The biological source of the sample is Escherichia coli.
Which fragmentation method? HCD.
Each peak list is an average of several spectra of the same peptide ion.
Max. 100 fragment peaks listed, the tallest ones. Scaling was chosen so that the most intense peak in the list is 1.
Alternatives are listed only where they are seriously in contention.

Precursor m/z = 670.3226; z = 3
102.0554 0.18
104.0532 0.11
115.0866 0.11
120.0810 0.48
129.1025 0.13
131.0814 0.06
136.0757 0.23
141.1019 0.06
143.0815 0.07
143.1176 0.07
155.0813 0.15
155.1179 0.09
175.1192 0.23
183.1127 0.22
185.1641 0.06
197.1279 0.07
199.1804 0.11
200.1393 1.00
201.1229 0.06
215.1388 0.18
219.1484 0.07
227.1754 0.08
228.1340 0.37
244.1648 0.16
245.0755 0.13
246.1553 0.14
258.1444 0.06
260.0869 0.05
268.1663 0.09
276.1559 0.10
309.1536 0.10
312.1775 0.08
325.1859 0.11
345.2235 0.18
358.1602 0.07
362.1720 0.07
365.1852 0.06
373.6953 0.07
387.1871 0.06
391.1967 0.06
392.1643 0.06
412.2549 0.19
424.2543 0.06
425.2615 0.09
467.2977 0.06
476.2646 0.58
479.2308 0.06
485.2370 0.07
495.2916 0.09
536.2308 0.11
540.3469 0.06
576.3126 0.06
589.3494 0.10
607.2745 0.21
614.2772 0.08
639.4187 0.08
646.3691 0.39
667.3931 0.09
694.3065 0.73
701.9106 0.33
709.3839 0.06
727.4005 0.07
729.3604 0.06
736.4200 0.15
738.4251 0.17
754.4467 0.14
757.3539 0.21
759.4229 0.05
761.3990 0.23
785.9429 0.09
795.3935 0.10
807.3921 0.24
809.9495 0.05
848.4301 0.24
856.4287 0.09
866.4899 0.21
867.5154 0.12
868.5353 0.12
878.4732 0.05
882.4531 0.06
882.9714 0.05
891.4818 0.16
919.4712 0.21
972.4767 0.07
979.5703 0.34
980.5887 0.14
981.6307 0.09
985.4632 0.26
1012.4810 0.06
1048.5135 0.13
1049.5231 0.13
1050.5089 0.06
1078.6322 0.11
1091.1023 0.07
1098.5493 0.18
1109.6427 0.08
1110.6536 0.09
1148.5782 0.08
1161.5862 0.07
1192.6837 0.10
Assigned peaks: [(102.06, "Imm-E"), (104.05, "Imm-M"), (120.08, "Imm-F"), (175.12, "y1"), (201.12, "a2"), (246.16, "y2"), (260.09, "int. SDG"), (345.22, "y3"), (358.16, "int. DEI"), (476.26, "y4"), (589.35, "y5"), (646.37, "y6"), (761.40, "y7"), (848.43, "y8"), (919.47, "y9"), (1048.51, "y10"), (1049.52, "y10 M+1"), (1050.51, "y10 M+2"), (1161.59, "y11")]
Assignment: LN[Deamidated]N[Deamidated]FDEILEASDGIMVAR
Probability: 99%
Other possibilities: none found
Elemental formula: C86H137N21O32S; Intensity explained: 26%; Organism: Escherichia coli